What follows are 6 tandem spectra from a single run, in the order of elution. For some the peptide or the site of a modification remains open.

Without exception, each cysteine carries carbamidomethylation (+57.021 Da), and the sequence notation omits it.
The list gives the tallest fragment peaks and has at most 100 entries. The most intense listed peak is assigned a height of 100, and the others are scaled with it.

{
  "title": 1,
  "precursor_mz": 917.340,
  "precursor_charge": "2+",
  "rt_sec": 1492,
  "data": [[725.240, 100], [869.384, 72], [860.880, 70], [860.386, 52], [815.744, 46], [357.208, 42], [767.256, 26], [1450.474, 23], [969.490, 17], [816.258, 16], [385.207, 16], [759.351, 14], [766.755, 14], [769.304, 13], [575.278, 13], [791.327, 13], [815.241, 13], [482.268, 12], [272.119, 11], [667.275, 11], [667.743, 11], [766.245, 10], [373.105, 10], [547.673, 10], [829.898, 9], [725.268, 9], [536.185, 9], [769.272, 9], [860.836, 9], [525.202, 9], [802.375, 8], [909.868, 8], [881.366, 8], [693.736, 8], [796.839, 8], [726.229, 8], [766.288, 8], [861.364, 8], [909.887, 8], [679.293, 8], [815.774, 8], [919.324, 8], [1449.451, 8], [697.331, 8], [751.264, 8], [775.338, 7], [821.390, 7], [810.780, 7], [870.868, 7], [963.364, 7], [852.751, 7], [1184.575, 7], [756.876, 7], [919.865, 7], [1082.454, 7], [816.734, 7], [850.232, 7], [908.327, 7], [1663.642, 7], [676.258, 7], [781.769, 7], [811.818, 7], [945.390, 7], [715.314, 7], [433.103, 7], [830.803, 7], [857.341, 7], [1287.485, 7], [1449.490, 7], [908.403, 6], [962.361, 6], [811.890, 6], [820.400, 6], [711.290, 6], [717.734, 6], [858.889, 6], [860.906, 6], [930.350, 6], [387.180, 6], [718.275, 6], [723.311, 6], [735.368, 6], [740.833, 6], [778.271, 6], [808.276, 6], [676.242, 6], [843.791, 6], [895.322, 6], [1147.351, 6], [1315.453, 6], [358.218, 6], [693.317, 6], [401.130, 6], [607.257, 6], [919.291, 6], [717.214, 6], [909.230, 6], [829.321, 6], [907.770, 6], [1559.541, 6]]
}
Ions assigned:
- 1449.49: y12
- 725.24: y12²⁺
- 781.77: y13²⁺ +I
- 272.12: b3 +VDG
- 385.21: b4 +I
- 482.27: b5 +P
- 816.26: y6-H2O
- 676.26: y12-H3PO4²⁺
- 693.32: b7-H2O
- 908.33: precursor-H2O²⁺
Best candidate: VDGIPNDSSDS(+79.97)EM(+15.99)EDK
Match confidence: less likely
Alternatives: VDGIPNDSS(+79.97)DSEM(+15.99)EDK (less likely); VDGIPNDS(+79.97)SDSEM(+15.99)EDK (less likely)
The site of the modification is ambiguous.

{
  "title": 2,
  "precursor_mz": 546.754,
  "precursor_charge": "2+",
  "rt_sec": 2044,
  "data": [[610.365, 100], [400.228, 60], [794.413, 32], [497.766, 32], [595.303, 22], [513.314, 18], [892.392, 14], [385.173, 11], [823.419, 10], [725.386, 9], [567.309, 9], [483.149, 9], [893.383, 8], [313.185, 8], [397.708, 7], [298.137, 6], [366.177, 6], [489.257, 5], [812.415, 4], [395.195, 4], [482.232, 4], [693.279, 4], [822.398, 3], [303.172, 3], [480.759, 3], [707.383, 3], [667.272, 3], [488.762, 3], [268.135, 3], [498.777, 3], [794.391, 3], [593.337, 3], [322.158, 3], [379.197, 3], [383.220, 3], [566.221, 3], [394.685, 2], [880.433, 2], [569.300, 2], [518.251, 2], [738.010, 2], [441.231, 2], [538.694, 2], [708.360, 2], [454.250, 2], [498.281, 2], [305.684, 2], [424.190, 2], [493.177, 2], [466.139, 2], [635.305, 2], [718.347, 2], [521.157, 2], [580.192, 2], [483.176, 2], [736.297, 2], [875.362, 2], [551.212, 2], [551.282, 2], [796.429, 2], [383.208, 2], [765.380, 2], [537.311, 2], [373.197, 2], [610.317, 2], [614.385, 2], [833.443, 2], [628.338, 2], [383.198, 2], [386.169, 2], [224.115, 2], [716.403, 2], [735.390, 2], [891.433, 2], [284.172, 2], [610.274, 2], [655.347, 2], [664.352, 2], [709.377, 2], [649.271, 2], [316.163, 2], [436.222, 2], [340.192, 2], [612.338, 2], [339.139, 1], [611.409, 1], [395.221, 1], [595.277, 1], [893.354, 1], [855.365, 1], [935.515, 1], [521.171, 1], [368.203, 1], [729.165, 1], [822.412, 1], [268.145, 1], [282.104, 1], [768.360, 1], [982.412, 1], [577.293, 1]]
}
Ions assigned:
- 303.17: y2 +QR
- 400.23: y3 +P
- 513.31: y4 +I
- 610.37: y5 +P
- 305.68: y5²⁺
- 725.39: y6 +D
- 892.39: y7 +S(+79.97)
- 483.15: b4
- 580.19: b5 +P
- 693.28: b6 +I
- 383.21: y3-NH3
- 593.34: y5-NH3
- 707.38: y6-H2O
- 708.36: y6-NH3
- 794.41: y7-H3PO4
- 875.36: y7-NH3
- 397.71: y7-H3PO4²⁺
- 454.25: y8-H3PO4²⁺
- 385.17: b4-H3PO4
- 482.23: b5-H3PO4
- 595.30: b6-H3PO4
- 497.77: precursor-H3PO4²⁺
Best candidate: SLS(+79.97)DPIPQR
Match confidence: almost certain
Elemental formula: C43H74N13O18P
Calculated mass: 1091.5012 Da
Protein: Rho guanine nucleotide exchange factor 17 (ARHGEF17, Q96PE2)

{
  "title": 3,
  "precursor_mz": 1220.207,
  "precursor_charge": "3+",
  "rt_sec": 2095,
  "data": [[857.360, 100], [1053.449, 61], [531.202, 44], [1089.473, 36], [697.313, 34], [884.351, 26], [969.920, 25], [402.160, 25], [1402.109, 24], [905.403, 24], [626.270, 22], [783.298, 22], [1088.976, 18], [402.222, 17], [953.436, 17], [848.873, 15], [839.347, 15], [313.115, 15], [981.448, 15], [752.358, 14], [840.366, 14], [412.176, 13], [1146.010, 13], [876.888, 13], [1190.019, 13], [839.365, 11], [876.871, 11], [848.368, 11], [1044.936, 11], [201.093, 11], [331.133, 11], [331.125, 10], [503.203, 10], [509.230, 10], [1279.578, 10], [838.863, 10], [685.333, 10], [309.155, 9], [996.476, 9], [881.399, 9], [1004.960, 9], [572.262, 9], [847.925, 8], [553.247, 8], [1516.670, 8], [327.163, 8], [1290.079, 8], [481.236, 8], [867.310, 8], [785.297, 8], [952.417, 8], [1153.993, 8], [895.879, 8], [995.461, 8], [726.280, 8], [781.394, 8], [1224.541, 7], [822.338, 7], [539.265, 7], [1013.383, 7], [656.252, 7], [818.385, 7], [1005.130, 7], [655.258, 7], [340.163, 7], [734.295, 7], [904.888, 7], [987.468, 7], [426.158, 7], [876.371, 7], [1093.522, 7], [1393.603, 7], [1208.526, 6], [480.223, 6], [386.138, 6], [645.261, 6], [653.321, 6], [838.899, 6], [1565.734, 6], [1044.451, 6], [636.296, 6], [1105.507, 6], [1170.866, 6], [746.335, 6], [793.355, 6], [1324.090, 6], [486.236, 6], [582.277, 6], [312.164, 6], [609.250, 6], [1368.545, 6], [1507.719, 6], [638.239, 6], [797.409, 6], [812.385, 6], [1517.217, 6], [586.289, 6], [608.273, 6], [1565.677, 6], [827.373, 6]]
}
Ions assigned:
- 726.28: y6
- 783.30: y7 +G
- 884.35: y8 +T
- 1013.38: y9 +E
- 876.37: y16²⁺
- 904.89: y17²⁺ +G
- 1053.45: y20²⁺ +PAE
- 1088.98: y21²⁺ +A
- 1224.54: y24²⁺ +AAE
- 331.13: b3 +DSQ
- 402.16: b4 +A
- 531.20: b5 +E
- 857.36: b8 +PTQ
- 685.33: y7-H3PO4
- 867.31: y8-NH3
- 838.86: y15-H2O²⁺
- 839.37: y15-NH3²⁺
- 895.88: y17-H2O²⁺
- 1044.45: y20-H2O²⁺
- 1044.94: y20-NH3²⁺
- 1279.58: y25-H2O²⁺
- 313.12: b3-H2O
- 839.35: b8-H2O
- 309.16: PTQ-H2O internal
- 327.16: PTQ internal
- 340.16: GGPQ internal
- 509.23: PAEGGP internal
- 876.87: y16²⁺ 13C
- 1089.47: y21²⁺ 13C
Best candidate: DSQAEPTQPEQAAEAPAEGGPQTNQLETGASS(+79.97)PER
Match confidence: more likely than not
Alternatives: DSQAEPTQPEQAAEAPAEGGPQTNQLETGAS(+79.97)SPER (less likely)
The site of the modification is ambiguous.
Protein: Zinc finger and BTB domain-containing protein 20 (ZBTB20, Q9HC78)

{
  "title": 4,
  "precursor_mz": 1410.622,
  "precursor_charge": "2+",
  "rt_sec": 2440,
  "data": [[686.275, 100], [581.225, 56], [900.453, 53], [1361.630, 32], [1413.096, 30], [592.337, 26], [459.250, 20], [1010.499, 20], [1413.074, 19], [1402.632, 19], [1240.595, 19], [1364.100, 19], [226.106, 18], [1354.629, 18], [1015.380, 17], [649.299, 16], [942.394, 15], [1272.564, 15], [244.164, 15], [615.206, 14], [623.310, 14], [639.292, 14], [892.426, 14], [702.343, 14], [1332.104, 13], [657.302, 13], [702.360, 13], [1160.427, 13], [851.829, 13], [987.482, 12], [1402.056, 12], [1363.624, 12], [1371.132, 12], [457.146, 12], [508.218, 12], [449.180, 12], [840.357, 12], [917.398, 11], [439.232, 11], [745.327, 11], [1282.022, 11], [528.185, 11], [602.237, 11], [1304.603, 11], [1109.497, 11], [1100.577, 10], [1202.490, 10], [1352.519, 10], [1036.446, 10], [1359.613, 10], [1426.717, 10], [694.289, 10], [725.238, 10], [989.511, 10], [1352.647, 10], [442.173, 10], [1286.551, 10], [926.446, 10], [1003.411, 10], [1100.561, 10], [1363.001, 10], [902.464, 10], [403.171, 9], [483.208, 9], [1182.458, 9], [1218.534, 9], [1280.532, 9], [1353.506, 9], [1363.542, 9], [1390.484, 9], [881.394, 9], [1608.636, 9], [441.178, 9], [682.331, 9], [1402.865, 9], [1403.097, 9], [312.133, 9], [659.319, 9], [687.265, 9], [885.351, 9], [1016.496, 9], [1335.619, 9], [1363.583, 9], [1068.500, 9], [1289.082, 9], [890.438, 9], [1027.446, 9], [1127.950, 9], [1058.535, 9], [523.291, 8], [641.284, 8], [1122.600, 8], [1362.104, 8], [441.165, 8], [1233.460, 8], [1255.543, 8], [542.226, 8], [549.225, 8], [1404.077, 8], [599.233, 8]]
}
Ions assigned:
- 244.16: y2 +PK
- 459.25: y4 +SQ
- 702.36: y6 +GW
- 900.45: y8 +PT
- 987.48: y9 +S
- 1100.58: y10 +L
- 312.13: b3 +SHS
- 441.18: b4 +E
- 599.23: b6 +SA
- 686.28: b7 +S
- 917.40: b18²⁺
- 581.23: b6-H2O
- 649.30: b14-H3PO4²⁺
- 851.83: b17-H2O²⁺
- 1280.53: b25-NH3²⁺
- 1361.63: precursor-H3PO4²⁺
- 439.23: PNNL internal
- 657.30: PTGWSQ internal
Best candidate: SHSESASPSALSSS(+79.97)PNNLSPTGWSQPK
Match confidence: about even
Alternatives: SHSESASPSALSS(+79.97)SPNNLSPTGWSQPK (less likely); SHSESASPSALS(+79.97)SSPNNLSPTGWSQPK (less likely); SHSESASPS(+79.97)ALSSSPNNLSPTGWSQPK (less likely)
The site of the modification is ambiguous.
Protein: RAF proto-oncogene serine/threonine-protein kinase (RAF1, P04049)

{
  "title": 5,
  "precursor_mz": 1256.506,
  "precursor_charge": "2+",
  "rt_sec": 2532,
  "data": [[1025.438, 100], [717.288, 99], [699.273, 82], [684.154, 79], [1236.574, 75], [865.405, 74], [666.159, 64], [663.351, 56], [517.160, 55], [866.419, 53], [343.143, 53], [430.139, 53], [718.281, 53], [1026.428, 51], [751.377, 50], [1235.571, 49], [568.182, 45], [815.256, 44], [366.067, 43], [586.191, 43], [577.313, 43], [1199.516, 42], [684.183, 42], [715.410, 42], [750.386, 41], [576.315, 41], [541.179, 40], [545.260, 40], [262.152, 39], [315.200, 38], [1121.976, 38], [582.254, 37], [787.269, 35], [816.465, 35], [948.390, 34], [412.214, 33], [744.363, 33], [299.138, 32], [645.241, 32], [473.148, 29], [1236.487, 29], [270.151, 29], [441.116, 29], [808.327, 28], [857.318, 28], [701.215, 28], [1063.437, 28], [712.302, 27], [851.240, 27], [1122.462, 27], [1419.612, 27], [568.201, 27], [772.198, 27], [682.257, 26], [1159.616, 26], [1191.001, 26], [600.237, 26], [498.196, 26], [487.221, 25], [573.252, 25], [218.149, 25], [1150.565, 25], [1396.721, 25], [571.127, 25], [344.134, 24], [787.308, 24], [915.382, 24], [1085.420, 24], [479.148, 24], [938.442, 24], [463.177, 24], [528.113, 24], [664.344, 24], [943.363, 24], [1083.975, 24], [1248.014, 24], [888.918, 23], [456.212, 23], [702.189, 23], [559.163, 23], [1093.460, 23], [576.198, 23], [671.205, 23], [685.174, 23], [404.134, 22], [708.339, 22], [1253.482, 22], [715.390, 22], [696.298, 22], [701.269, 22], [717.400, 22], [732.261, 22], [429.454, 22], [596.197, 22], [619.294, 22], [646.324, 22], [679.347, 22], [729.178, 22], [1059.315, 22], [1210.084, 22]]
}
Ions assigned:
- 315.20: y3 +APK
- 576.32: y5 +FN
- 663.35: y6 +S
- 750.39: y7 +S
- 865.41: y8 +D
- 1025.44: y9 +C
- 1235.57: y11 +PL
- 528.11: b4
- 702.19: b6 +SS
- 815.26: b7 +I
- 412.21: y4-NH3
- 646.32: y6-NH3
- 1419.61: y13-NH3
- 430.14: b4-H3PO4
- 684.18: b6-H2O
- 717.29: b7-H3PO4
- 787.27: a7
- 1248.01: precursor-NH3²⁺
- 299.14: NSP internal
Best candidate: CAS(+79.97)ESSISSSNSPLCDSSFNAPK
Match confidence: about even
Alternatives: CASESS(+79.97)ISSSNSPLCDSSFNAPK (less likely); CASESSISSSNS(+79.97)PLCDSSFNAPK (less likely); CASES(+79.97)SISSSNSPLCDSSFNAPK (less likely)
The site of the modification is ambiguous.

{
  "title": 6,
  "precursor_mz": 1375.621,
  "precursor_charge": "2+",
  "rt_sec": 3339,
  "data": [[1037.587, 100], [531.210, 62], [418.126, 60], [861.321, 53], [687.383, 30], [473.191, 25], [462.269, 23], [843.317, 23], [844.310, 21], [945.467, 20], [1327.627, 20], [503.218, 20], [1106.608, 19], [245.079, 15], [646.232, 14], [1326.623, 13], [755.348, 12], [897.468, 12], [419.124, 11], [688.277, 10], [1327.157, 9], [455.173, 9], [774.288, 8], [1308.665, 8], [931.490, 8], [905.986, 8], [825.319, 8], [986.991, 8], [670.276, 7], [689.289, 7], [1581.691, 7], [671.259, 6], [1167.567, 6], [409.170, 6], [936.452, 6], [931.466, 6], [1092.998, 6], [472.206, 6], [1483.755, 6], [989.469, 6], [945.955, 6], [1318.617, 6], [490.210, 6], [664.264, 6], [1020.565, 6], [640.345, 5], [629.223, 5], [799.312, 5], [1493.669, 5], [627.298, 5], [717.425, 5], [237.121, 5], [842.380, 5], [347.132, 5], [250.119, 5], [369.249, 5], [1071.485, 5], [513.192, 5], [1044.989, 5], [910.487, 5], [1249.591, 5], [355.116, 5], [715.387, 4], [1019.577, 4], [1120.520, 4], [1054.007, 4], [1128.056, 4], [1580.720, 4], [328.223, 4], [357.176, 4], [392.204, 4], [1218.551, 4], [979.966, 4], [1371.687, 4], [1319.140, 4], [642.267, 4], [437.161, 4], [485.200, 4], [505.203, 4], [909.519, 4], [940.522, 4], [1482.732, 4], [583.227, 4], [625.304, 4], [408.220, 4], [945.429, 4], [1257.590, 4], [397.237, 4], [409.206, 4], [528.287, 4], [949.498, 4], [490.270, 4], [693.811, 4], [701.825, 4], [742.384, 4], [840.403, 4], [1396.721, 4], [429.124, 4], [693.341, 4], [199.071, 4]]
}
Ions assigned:
- 462.27: y4
- 687.38: y6 +PQ
- 940.52: y8 +PR
- 1037.59: y9 +P
- 1493.67: y13
- 1580.72: y14 +S
- 840.40: y15²⁺ +V
- 945.47: y17²⁺ +PL
- 418.13: b3 +(+42.01)-MED
- 531.21: b4 +L
- 646.23: b5 +D
- 774.29: b6 +Q
- 861.32: b7 +S
- 1071.49: b9 +PL
- 1257.59: b11 +VS
- 1020.57: y9-NH3
- 1106.61: y10-H3PO4
- 1308.67: y12-H3PO4
- 1482.73: y14-H3PO4
- 936.45: y17-H2O²⁺
- 979.97: y18-H2O²⁺
- 513.19: b4-H2O
- 843.32: b7-H2O
- 844.31: b7-NH3
- 503.22: a4
- 1326.62: precursor-H3PO4²⁺
- 357.18: LDQ internal
- 472.21: DLDQ internal
Best candidate: (+42.01)-MEDLDQSPLVSSSDS(+79.97)PPRPQPAFK
Match confidence: almost certain
Elemental formula: C115H181N30O44PS
Calculated mass: 2749.2306 Da
Protein: Reticulon-4 (RTN4, Q9NQC3)

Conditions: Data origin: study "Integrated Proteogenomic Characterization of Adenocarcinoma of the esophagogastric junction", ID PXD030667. Material from Homo sapiens was analysed. Digestion was done with trypsin. The measurements were made on autoflex.